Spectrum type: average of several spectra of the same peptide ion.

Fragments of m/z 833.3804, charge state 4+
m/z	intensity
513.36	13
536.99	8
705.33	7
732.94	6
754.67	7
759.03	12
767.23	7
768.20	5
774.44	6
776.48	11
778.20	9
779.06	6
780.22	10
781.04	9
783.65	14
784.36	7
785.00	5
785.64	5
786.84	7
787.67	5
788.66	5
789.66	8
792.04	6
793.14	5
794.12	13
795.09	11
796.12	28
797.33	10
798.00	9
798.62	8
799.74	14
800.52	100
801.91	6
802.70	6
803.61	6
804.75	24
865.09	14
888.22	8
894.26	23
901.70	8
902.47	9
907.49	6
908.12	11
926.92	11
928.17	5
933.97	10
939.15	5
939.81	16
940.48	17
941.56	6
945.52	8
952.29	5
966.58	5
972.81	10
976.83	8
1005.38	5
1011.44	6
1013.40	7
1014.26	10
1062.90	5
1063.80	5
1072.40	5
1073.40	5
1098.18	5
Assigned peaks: 513.36 (y5), 798.00 (y14-98^2)
Peptide call: NSSQHSVGSHSVSSQEHKKEHS(ph)THDLPAGR 0.45; else NSSQHSVGSHSVSSQEHKKEHST(ph)HDLPAGR 0.25
The peaks do not settle the modification site.

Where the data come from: The biological source of the sample is Plasmodium falciparum. Precursors were fragmented using CID. Fragment masses are of low resolution, good to about 0.5 m/z.